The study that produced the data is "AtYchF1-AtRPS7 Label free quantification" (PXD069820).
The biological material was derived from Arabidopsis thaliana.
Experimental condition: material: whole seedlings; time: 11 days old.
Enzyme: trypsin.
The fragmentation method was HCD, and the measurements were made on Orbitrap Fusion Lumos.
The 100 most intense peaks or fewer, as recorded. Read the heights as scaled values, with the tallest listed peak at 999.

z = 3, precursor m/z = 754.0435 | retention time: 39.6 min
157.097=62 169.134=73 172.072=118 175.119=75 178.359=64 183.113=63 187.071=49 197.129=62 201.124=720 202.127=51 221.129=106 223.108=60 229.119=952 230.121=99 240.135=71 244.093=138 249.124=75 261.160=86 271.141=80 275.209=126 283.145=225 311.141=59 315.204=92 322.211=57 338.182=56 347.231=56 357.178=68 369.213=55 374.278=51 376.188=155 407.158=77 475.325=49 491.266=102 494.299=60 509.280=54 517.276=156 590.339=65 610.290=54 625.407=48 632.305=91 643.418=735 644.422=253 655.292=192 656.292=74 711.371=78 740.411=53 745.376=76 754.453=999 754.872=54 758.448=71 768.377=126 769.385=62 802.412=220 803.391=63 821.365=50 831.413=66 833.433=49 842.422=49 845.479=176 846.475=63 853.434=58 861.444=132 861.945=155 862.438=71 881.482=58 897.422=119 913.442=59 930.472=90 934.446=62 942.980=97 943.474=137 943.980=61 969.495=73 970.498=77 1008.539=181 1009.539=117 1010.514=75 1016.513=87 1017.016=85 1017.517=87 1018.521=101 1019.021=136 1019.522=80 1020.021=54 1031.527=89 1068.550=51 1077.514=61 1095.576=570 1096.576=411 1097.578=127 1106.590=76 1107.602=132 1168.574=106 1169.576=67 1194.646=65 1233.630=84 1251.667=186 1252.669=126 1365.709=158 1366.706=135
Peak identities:
* 275.21 = y2
* 374.28 = y3
* 475.33 = y4
* 643.42 = y6
* 322.21 = y6++
* 758.45 = y7
* 845.48 = y8
* 1008.54 = y9
* 1095.58 = y10
* 1194.65 = y11
* 1251.67 = y12
* 1365.71 = y13
* 861.44 = y17++
* 942.98 = y18++
* 1016.51 = y19++
* 229.12 = b2
* 376.19 = b3
* 625.41 = y6-H2O
* 201.12 = a2
* 157.10 = int(GV)
* 172.07 = int(NG)
* 187.07 = int(GE)
* 244.09 = int(GGE)
* 271.14 = int(NGV)
* 283.15 = int(FY-CO)
* 311.14 = int(FY)
* 357.18 = int(ELN)
* 369.21 = int(PATV)
* 407.16 = int(YGGE)
* 202.13 = a2 isotope
* 230.12 = b2 isotope
* 644.42 = y6 isotope
* 846.48 = y8 isotope
* 861.95 = y17++ isotope
* 943.47 = y18++ isotope
* 943.98 = y18++ 2nd isotope
* 1009.54 = y9 isotope
* 1017.02 = y19++ isotope
* 1017.52 = y19++ 2nd isotope
* 1096.58 = y10 isotope
* 1097.58 = y10 2nd isotope
* 1252.67 = y12 isotope
* 1366.71 = y13 isotope
Likeliest peptide: VEFYGGELNGVSYSDPATVKK - confident
Mods: none; Molecular formula: C102H154N24O34; Theoretical neutral mass: 2259.1059 Da; Precursor mass error: +1.2 ppm; Bonds covered: 14 of 20; Protein's organism: Arabidopsis thaliana; Termini: one end was not made by the enzyme; Residues whose order the peaks leave open: V1-E2, G5-L8, P16-A17